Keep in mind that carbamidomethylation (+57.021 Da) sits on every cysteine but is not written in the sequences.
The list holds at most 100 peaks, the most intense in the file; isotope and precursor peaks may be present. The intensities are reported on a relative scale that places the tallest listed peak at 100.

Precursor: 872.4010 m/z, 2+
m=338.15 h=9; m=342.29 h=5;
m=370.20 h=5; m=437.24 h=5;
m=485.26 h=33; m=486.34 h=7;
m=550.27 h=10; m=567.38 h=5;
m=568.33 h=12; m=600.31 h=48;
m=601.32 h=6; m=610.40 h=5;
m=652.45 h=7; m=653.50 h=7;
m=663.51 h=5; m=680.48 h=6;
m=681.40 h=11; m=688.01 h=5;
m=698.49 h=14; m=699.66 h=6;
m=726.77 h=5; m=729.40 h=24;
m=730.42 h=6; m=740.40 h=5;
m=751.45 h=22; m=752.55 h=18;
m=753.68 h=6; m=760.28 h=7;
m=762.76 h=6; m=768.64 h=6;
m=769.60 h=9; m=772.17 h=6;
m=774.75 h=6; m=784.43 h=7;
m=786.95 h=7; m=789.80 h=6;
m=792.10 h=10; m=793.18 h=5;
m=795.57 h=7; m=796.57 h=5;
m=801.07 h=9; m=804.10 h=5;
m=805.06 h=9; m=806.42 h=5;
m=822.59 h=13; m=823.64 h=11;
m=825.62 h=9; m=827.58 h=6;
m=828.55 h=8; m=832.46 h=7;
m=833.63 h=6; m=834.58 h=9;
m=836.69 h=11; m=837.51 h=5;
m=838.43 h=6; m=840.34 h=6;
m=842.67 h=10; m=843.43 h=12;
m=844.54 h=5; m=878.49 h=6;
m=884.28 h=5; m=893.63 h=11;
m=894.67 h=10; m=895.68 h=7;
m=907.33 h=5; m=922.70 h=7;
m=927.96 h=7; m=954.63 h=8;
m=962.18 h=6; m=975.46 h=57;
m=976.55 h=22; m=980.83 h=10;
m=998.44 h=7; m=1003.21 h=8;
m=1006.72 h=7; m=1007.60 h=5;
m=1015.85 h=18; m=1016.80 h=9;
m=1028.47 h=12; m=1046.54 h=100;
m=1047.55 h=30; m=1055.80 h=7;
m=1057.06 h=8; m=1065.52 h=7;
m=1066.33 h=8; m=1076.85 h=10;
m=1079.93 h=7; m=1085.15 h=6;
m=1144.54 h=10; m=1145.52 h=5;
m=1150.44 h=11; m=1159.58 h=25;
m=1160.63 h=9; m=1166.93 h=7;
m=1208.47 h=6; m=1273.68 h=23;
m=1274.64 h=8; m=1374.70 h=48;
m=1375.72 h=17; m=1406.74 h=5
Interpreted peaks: 338.15 is y_2+, 485.26 is y_3+, 600.31 is y_4+, 729.40 is y_5+, 975.46 is y_7+, 1046.54 is y_8+, 1159.58 is y_9+, 1273.68 is y_10+, 1374.70 is y_11+, 370.20 is b_5+, 698.49 is b_8+, 769.60 is b_9+, 1144.54 is b_12+, 1406.74 is b_14+, 843.43 is y_6-NH3+, 1028.47 is y_8-H2O+, 567.38 is b_7-H2O+, 568.33 is b_7-NH3+, 680.48 is b_8-H2O+, 681.40 is b_8-NH3+, 751.45 is b_9-H2O+, 998.44 is b_11-NH3+, 342.29 is a_5+, 486.34 is y_3+ iso1, 601.32 is y_4+ iso1, 699.66 is b_8+ iso1, 730.42 is y_5+ iso1, 844.54 is y_6-NH3+ iso1, 976.55 is y_7+ iso1, 1047.55 is y_8+ iso1, 1145.52 is b_12+ iso1, 1160.63 is y_9+ iso1, 1274.64 is y_10+ iso1, 1375.72 is y_11+ iso1
Putative peptide: AAGGITNLADMEN(deam)FYR (confidence 98%)
Modifications: deamidation on N13
Calculated mass: 1742.7934 Da
Error: -3.4 ppm
Bond coverage: 9 of 15
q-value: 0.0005
Protein: Deoxyribose-phosphate aldolase (deoC, Q600B2)
Location: 181-196
Precursor neutral mass: 1742.787 Da
Residues the ladder does not order: A1-I5, D10-M11, Y15-R16

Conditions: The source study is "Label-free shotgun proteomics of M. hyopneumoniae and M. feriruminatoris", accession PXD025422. The study covers Mesomycoplasma hyopneumoniae 232 and Mycoplasma feriruminatoris. Conditions of this sample: strain: 232; material: cells; medium: Hayflick medium without glucose with 0.5% sodium pyruvate; time: 48 h growth. The protease here was trypsin. The instrument in this experiment was LTQ Orbitrap Velos; ions were fragmented by CID. Fragment masses are of low resolution, good to about 0.5 m/z.